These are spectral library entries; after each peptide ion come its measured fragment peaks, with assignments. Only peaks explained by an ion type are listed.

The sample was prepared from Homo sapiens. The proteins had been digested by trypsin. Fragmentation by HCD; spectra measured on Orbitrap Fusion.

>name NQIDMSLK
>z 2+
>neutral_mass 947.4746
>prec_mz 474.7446
129.10 100.0 [y1-H2O]
130.09 37.3 [y1-NH3]
147.11 67.8 [y1]
226.08 22.2 [b2-NH3]
243.11 20.3 [b2]
260.20 39.0 [y2]
316.10 15.8 [int. DMS-H2O]
334.10 11.3 [int. DMS]
347.23 27.3 [y3]
478.27 42.4 [y4]
593.30 75.7 [y5]
706.38 54.6 [y6]
817.41 10.0 [y7-NH3]
//
Probability correct: 0.99

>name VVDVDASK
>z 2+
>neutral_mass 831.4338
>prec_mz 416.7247
129.10 100.0 [y1-H2O]
130.09 37.6 [y1-NH3]
147.11 50.8 [y1]
171.15 63.4 [a2]
234.14 29.5 [y2]
305.18 26.5 [y3]
330.13 32.0 [int. DVD]
401.17 17.1 [int. DVDA]
420.21 22.9 [y4]
519.28 17.9 [y5]
634.31 44.1 [y6]
733.38 28.8 [y7]
//
Probability correct: 0.99